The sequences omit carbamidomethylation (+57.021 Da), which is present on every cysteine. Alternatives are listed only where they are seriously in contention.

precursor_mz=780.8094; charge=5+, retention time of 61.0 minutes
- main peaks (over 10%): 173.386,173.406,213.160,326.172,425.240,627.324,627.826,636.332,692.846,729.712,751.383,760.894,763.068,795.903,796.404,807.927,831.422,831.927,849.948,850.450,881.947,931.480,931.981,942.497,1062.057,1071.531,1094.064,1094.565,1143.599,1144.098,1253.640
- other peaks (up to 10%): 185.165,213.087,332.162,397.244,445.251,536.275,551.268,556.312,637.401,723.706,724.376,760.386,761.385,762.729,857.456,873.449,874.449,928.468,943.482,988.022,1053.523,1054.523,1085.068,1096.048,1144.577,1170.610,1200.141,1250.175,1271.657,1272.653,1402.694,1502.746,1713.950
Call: TGINGLSIADEVTMVIVPDLVTAATRPDGTIDLAM(ox)WK
Est. probability: 90%
Chemical formula: C171H283N43O56S2 | Theoretical neutral mass: 3899.0060 Da | Intensity explained: 77% | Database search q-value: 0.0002 | Stretches of unproven order: T1-L6, S7-D10, P18-D19, T25-L33, A34-K37
Peak assignments: 185.165 internal-VI-CO, 213.087 internal-PD, 213.160 internal-VI, 326.172 internal-PDL, 332.162 internal-VTM, 425.240 internal-IVPD, 445.251 internal-TMVI, 551.268 y4, 556.312 b6, 729.712 y20 3+, 751.383 y13-H2O 2+, 760.386 y13 2+, 760.894 y13 2+ iso1, 762.729 y21 3+, 763.068 y21 3+ iso1, 795.903 y14 2+, 796.404 y14 2+ iso1, 831.422 y15 2+, 831.927 y15 2+ iso1, 849.948 y16-CH4SO 2+, 850.450 y16-CH4SO 2+ iso1, 874.449 y7-H2O, 881.947 y16 2+, 931.480 y17 2+, 931.981 y17 2+ iso1, 942.497 b10, 988.022 y18 2+, 1053.523 b11-H2O, 1054.523 b11-H2O iso1, 1062.057 y20-CH4SO 2+, 1071.531 b11, 1085.068 y20-H2O 2+, 1094.064 y20 2+, 1094.565 y20 2+ iso1, 1143.599 y21 2+, 1144.098 y21 2+ iso1, 1170.610 b12, 1200.141 y22 2+, 1253.640 b13-H2O, 1271.657 b13, 1272.653 b13 iso1, 1402.694 b14, 1502.746 y13-NH3

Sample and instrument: The sample under study is from Ferrimicrobium acidiphilum DSM 19497. Experimental condition: run type: fraction series; strain: DSM 19497; material: cells; fraction: basic reverse phase fraction 03. Protease: trypsin. Precursors were fragmented using HCD; instrument: Orbitrap Fusion.